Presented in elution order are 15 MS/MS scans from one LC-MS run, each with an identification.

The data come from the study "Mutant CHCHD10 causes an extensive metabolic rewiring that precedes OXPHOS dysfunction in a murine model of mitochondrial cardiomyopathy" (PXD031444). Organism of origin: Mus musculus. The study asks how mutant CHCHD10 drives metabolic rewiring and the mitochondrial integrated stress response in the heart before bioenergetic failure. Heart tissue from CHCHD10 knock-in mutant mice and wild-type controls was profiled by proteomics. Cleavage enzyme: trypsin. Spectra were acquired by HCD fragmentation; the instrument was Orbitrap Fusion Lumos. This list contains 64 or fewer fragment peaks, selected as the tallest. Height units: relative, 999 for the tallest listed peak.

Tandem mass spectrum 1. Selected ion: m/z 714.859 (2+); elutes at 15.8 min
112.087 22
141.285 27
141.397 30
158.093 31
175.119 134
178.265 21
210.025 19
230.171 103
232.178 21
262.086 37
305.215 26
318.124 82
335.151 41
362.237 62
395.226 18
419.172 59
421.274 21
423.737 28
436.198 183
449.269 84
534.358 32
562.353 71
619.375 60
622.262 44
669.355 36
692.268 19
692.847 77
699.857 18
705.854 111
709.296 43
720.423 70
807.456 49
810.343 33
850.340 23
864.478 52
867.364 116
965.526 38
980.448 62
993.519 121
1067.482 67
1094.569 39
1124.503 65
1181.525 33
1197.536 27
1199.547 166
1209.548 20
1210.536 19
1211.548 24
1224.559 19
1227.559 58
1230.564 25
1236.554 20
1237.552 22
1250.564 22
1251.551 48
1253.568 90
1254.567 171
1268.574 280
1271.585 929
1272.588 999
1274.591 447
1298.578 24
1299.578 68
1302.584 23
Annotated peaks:
175.12: y1 +R
335.15: y2 +C(+57.02)
436.20: y3 +T
622.26: y5 +GE
709.30: y6 +S
810.34: y7 +T
867.36: y8 +G
980.45: y9 +L
1067.48: y10 +S
362.24: b1 +(+304.21)-G
449.27: b2 +S
562.35: b3 +L
619.38: b4 +G
720.42: b5 +T
807.46: b6 +S
864.48: b7 +G
993.52: b8 +E
1094.57: b9 +T
158.09: y1-NH3
318.12: y2-NH3
419.17: y3-NH3
692.27: y6-NH3
850.34: y8-NH3
421.27: a2
534.36: a3
965.53: a8
705.85: parent-H2O++
112.09: R-NH3 immonium
305.22: cleaved tag
Putative IDs:
  (+304.21)-GSLGTSGETC(+57.02)R [0.99]

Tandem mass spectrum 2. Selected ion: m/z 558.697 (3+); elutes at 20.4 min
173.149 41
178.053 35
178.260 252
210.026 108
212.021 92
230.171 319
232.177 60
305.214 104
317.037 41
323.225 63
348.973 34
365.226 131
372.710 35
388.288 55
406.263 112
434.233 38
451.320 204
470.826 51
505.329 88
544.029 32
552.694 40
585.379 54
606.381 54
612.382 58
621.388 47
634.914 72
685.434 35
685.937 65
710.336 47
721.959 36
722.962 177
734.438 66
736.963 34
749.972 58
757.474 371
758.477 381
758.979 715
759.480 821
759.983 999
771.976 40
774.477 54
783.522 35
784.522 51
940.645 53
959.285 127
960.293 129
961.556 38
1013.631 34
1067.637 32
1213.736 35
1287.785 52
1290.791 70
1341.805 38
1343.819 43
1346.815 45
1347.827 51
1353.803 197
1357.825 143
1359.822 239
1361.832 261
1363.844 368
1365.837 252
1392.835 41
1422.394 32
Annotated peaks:
451.32: y1 +K(+304.21)
940.65: y3 +GK(+304.21)
470.83: y3++
585.38: y5++ +TQ
634.91: y6++ +V
406.26: b1 +(+304.21)-T
505.33: b2 +V
606.38: b3 +T
734.44: b4 +Q
612.38: b6++ +GK(+304.21)
552.69: parent-H2O+++
305.21: cleaved tag
Putative IDs:
  (+304.21)-TVTQGK(+304.21)K(+304.21) [0.90]

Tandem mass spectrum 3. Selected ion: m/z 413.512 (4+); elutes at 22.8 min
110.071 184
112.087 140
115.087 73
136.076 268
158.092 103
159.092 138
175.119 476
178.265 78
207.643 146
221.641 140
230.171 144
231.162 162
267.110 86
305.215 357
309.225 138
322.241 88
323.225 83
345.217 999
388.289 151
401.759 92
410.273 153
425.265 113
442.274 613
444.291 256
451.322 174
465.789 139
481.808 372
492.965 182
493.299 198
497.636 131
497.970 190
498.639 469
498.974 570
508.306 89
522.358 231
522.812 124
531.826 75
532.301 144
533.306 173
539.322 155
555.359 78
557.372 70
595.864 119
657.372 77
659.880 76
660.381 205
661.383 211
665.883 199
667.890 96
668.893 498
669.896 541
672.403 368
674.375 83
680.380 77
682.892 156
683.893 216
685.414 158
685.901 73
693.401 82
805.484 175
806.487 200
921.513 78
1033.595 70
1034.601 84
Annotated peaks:
175.12: y1 +R
425.27: y4++ +QNK(+304.21)
481.81: y5++ +I
539.32: y6++ +D
595.86: y7++ +L
231.16: b1++ +(+304.21)-R
345.22: b3++ +LD
401.76: b4++ +I
465.79: b5++ +Q
522.81: b6++ +N
158.09: y1-NH3
557.37: b2-NH3
672.40: b3-NH3
112.09: R-NH3 immonium
305.22: cleaved tag
Putative IDs:
  (+304.21)-RLDIQNK(+304.21)R [0.99]

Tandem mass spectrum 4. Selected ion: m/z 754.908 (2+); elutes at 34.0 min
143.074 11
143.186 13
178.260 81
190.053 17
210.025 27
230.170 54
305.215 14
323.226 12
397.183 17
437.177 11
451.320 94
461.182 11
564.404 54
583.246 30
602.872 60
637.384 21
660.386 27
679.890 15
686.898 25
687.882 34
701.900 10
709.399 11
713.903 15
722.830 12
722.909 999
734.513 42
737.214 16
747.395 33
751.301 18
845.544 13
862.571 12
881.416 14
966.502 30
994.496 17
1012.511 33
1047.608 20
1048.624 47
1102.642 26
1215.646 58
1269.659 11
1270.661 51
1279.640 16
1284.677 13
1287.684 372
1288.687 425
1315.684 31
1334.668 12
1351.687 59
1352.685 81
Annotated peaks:
451.32: y1 +K(+304.21)
564.40: y2 +L
734.51: y4 +GL
862.57: y5 +Q
1048.62: y7 +GE
602.87: y8++ +R
660.39: y9++ +D
190.05: b1 +(+42.01)-M(+15.99)
461.18: b3 +DR
845.54: y5-NH3
397.18: b3-CH4SO
583.25: b5-CH4SO
881.42: b8-CH4SO
994.50: b9-CH4SO
722.91: parent-CH4SO++
305.22: cleaved tag
Putative IDs:
  (+42.01)-M(+15.99)DRGEQGLLK(+304.21) [0.90]

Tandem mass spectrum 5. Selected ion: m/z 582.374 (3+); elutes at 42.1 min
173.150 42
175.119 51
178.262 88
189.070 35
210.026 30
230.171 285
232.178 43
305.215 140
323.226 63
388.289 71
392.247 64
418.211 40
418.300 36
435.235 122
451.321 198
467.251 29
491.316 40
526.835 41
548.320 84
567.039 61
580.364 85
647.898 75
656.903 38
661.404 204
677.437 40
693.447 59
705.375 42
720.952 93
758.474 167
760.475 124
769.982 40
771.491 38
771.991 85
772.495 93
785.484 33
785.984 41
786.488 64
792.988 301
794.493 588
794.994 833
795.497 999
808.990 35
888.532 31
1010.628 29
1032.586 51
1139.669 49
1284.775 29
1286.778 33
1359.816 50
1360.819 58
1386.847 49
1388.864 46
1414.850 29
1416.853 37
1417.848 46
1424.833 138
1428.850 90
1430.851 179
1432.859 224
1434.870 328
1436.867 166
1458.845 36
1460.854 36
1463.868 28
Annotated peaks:
451.32: y1 +K(+304.21)
580.36: y2 +E
693.45: y3 +I
677.44: y6++ +VEK(+304.21)
392.25: b1 +(+304.21)-S
491.32: b2 +V
526.84: b4++ +EK(+304.21)
647.90: b6++ +IE
305.22: cleaved tag
Putative IDs:
  (+304.21)-SVEK(+304.21)IEK(+304.21) [0.90]

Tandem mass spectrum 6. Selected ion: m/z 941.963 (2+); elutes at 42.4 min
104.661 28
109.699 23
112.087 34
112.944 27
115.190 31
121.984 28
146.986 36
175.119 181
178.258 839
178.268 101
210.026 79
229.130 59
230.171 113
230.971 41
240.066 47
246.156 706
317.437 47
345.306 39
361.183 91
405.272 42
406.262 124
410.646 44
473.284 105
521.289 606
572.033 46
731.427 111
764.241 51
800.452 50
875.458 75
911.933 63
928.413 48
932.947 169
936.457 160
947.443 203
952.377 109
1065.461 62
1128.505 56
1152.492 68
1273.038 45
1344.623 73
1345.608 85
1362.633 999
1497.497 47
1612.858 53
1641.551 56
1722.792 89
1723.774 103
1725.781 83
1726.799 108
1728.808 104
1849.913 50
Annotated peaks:
175.12: y1 +R
246.16: y2 +A
361.18: y3 +D
952.38: y8
1065.46: y9 +L
1152.49: y10 +S
1362.63: y12 +PI
406.26: b1 +(+304.21)-T
521.29: b2 +D
731.43: b4 +PI
229.13: y2-NH3
1344.62: y12-H2O
1345.61: y12-NH3
800.45: b5-H2O
932.95: parent-H2O++
112.09: R-NH3 immonium
Putative IDs:
  (+304.21)-TDPISLSNC(+57.02)TEDAR [0.99]

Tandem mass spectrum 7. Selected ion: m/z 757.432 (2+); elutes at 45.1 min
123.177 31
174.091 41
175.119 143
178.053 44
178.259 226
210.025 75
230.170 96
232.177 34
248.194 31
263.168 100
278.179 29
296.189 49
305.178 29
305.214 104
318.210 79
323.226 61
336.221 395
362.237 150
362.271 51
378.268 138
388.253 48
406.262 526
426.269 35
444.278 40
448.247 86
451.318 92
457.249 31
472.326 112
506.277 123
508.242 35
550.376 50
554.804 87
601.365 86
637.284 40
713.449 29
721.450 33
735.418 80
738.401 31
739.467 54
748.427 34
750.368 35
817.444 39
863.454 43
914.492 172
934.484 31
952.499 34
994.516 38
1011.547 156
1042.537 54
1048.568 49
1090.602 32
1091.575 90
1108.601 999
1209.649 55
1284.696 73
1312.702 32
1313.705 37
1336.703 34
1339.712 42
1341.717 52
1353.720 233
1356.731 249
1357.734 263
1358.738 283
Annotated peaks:
175.12: y1 +R
472.33: y4 +LLA
601.37: y5 +E
817.44: y7 +SE
914.49: y8 +P
1011.55: y9 +P
506.28: y9++
1108.60: y10 +P
554.80: y10++
406.26: b1 +(+304.21)-T
1042.54: b7
994.52: y9-NH3
1091.58: y10-NH3
378.27: a1
748.43: parent-H2O++
508.24: int(PPPSE)
637.28: int(PPPSEE)
305.21: cleaved tag
Putative IDs:
  (+304.21)-TPPPSEELLAR [0.99]

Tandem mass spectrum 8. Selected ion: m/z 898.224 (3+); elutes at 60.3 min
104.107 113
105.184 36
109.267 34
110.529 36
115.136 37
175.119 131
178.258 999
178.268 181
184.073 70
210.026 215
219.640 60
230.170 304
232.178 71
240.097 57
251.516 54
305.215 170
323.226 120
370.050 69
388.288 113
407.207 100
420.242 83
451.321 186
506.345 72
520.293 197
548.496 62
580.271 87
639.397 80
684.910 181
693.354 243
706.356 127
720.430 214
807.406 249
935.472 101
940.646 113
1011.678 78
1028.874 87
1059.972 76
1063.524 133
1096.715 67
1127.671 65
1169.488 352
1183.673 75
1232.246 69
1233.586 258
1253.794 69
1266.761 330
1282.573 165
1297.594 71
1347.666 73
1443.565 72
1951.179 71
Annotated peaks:
451.32: y1 +K(+304.21)
940.65: y3 +GK(+304.21)
1011.68: y4 +A
506.35: y4++
1253.79: y6 +LE
684.91: b6++
720.43: b7++ +A
305.22: cleaved tag
Putative IDs:
  (+304.21)-QK(+304.21)EVFQALEAGK(+304.21)K(+304.21) [0.90]

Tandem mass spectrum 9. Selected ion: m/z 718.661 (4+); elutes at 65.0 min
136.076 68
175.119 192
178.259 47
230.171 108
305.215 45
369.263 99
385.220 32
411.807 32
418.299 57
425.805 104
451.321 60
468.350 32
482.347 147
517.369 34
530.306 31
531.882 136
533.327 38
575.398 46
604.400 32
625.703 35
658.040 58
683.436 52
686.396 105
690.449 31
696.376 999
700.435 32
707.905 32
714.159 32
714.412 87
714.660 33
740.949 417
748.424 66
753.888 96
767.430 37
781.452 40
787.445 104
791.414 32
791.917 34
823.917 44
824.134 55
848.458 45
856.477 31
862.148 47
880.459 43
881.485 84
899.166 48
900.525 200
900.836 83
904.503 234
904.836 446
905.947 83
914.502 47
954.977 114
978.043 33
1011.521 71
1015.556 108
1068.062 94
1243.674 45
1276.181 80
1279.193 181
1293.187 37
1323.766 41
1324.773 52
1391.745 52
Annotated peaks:
175.12: y1 +R
530.31: y4 +QNL
686.40: y6 +GV
787.45: y7 +T
900.53: y8 +L
1015.56: y9 +D
1391.75: y12 +YGR
696.38: y12++
753.89: y13++ +D
954.98: y17++
1011.52: y18++ +L
1068.06: y19++ +L
369.26: b1++ +(+304.21)-K(+304.21)
425.81: b2++ +L
482.35: b3++ +L
531.88: b4++ +V
575.40: b5++ +S
683.44: b7++ +SE
740.95: b8++ +D
658.04: b12+++
748.42: b15+++ +LTG
781.45: b16+++ +V
824.13: b17+++ +Q
862.15: b18+++ +N
385.22: y3-NH3
978.04: b12-NH3++
714.16: parent-H2O++++
714.41: parent-NH3++++
136.08: Y immonium
305.22: cleaved tag
714.66: parent-NH3++++ isotope
Putative IDs:
  (+304.21)-K(+304.21)LLVSSEDYGRDLTGVQNLR [0.99]

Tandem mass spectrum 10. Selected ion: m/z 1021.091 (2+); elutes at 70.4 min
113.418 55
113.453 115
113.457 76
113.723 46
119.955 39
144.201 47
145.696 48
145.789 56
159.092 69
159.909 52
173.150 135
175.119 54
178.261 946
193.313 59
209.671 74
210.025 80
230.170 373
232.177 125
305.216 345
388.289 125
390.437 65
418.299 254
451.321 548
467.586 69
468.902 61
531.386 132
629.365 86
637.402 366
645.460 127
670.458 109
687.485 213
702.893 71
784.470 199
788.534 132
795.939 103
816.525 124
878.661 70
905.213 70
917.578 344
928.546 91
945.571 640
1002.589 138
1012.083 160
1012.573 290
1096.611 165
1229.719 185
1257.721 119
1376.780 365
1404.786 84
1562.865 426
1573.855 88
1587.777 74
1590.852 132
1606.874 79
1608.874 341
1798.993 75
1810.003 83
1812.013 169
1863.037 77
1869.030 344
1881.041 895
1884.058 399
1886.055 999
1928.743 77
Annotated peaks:
451.32: y1 +K(+304.21)
637.40: y2 +W
784.47: y3 +F
1096.61: y7
418.30: b1 +(+304.21)-I
531.39: b2 +L
687.49: b3 +R
816.53: b4 +E
945.57: b5 +E
1002.59: b6 +G
1257.72: b9 +PSA
629.37: b9++
1404.79: b10 +F
702.89: b10++
1590.85: b11 +W
795.94: b11++
1606.87: y11-NH3
670.46: b3-NH3
928.55: b5-NH3
1573.86: b11-NH3
788.53: a4
917.58: a5
1229.72: a9
1376.78: a10
1562.87: a11
1012.08: parent-H2O++
1012.57: parent-NH3++
159.09: W immonium
305.22: cleaved tag
Putative IDs:
  (+304.21)-ILREEGPSAFWK(+304.21) [0.99]

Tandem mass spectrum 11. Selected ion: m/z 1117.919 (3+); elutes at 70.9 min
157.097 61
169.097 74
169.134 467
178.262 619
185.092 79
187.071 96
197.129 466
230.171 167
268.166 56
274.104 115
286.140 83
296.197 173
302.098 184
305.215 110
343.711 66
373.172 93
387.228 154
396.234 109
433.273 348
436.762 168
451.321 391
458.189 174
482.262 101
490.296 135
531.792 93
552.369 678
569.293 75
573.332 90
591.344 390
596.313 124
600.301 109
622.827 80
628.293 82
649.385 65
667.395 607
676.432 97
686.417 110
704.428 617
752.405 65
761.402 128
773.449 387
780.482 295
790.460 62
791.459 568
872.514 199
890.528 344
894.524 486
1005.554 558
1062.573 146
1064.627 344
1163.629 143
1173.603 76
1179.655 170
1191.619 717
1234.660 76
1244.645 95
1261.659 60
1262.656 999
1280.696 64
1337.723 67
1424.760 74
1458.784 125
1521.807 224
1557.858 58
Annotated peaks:
451.32: y1 +K(+304.21)
552.37: y2 +T
667.40: y3 +D
780.48: y4 +L
894.52: y5 +N
1064.63: y7 +GL
1179.66: y8 +D
1280.70: y9 +T
1337.72: y10 +G
1424.76: y11 +S
1521.81: y12 +P
761.40: y12++
433.27: b1 +(+304.21)-Q
490.30: b2 +G
591.34: b3 +T
704.43: b4 +L
791.46: b5 +S
890.53: b6 +V
1005.55: b7 +D
1062.57: b8 +G
1191.62: b9 +E
1262.66: b10 +A
1458.78: b12 +PV
1557.86: b13 +V
649.39: y3-H2O
752.41: y12-H2O++
573.33: b3-H2O
686.42: b4-H2O
773.45: b5-H2O
872.51: b6-H2O
1173.60: b9-H2O
1244.65: b10-H2O
676.43: a4
1163.63: a9
1234.66: a10
157.10: int(VG)
169.10: int(AP)
169.13: int(PV-CO)
185.09: int(SP)
187.07: int(GE)
197.13: int(PV)
268.17: int(APV)
274.10: int(GES)
286.14: int(VGE)
296.20: int(PVV)
302.10: int(DGE)
373.17: int(VGES)
458.19: int(PSGTD)
482.26: int(PVVGE)
569.29: int(PVVGES)
305.22: cleaved tag
Putative IDs:
  (+304.21)-QGTLSVDGEAPVVGESPSGTDGLNLDTK(+304.21) [0.99]

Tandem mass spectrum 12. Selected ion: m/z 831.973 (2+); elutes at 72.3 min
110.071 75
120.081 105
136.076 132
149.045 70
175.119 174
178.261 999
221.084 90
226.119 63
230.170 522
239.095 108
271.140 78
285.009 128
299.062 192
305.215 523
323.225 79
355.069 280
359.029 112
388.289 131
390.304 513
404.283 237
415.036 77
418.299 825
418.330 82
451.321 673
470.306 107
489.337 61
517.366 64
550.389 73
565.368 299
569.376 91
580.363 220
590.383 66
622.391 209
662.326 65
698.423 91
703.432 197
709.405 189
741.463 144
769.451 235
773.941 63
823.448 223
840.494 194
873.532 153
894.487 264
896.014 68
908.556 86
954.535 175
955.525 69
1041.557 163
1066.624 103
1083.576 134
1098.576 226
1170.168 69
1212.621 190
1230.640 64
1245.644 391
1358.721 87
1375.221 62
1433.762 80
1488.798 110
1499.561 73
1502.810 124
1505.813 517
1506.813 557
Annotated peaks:
451.32: y1 +K(+304.21)
580.36: y2 +E
709.41: y3 +E
823.45: y4 +N
894.49: y5 +A
1041.56: y6 +F
1098.58: y7 +G
1245.64: y8 +F
418.30: b1 +(+304.21)-I
565.37: b2 +F
622.39: b3 +G
769.45: b4 +F
840.49: b5 +A
954.54: b6 +N
1083.58: b7 +E
1212.62: b8 +E
390.30: a1
741.46: a4
120.08: F immonium
305.22: cleaved tag
Putative IDs:
  (+304.21)-IFGFANEEK(+304.21) [0.99]

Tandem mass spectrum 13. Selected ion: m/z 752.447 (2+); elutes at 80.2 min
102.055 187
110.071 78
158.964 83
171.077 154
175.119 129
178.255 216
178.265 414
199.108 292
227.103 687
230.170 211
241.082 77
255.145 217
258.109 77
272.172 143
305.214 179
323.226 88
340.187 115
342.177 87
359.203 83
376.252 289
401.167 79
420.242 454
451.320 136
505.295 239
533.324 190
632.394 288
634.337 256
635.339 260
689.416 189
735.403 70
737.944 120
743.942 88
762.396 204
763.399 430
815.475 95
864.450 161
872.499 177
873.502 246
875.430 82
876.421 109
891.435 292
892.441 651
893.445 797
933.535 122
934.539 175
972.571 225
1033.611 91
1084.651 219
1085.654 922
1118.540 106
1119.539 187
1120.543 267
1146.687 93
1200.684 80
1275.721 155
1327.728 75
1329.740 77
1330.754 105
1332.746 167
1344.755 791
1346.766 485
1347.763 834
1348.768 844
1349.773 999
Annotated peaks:
175.12: y1 +R
272.17: y2 +P
359.20: y3 +S
815.48: y7
872.50: y8 +G
1084.65: y10 +LV
420.24: b1 +(+304.21)-D
533.32: b2 +L
632.39: b3 +V
689.42: b4 +G
933.54: b6 +PF
255.15: y2-NH3
342.18: y3-NH3
305.21: cleaved tag
Putative IDs:
  (+304.21)-DLVGPFVLSPR [0.99]

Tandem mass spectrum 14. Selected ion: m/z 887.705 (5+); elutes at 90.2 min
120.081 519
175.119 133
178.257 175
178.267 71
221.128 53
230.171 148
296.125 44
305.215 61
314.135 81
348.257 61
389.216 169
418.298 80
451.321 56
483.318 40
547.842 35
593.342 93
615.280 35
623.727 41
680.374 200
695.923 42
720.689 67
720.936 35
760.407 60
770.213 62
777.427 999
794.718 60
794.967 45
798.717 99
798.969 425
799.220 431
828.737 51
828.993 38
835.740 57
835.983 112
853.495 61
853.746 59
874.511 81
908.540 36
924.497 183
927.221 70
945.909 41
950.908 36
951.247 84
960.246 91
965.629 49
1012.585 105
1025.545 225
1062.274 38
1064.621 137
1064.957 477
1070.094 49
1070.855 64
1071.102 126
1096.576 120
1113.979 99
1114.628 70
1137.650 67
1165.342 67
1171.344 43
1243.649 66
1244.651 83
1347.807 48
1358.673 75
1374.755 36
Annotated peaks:
175.12: y1 +R
593.34: y5
680.37: y6 +S
777.43: y7 +P
389.22: y7++
924.50: y8 +F
1025.55: y9 +T
1096.58: y10 +A
1243.65: y11 +F
1358.67: y12 +D
418.30: b1 +(+304.21)-L
965.63: b3 +K(+304.21)D
483.32: b3++
547.84: b4++ +E
927.22: b17+++
960.25: b18+++ +V
1064.62: b21+++ +PTD
760.41: y7-NH3
296.13: int(PTD-H2O)
314.14: int(PTD)
120.08: F immonium
305.22: cleaved tag
1064.96: b21+++ isotope
1244.65: y11 isotope
Putative IDs:
  (+304.21)-LK(+304.21)DEVLK(+304.21)ETVTQRPGATVPTDFATFPSSAFLR [0.90]

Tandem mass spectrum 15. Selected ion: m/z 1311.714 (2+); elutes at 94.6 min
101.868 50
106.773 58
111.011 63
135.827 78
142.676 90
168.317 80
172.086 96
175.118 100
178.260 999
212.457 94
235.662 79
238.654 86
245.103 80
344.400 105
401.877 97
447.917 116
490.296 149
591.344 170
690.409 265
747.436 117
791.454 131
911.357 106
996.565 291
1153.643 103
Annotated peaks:
175.12: y1 +R
996.57: y8
490.30: b2 +(+304.21)-GQ
591.34: b3 +T
690.41: b4 +V
791.45: b5 +T
Putative IDs:
  (+304.21)-GQTVTFTC(+57.02)VATGVPTPIINWR [0.90]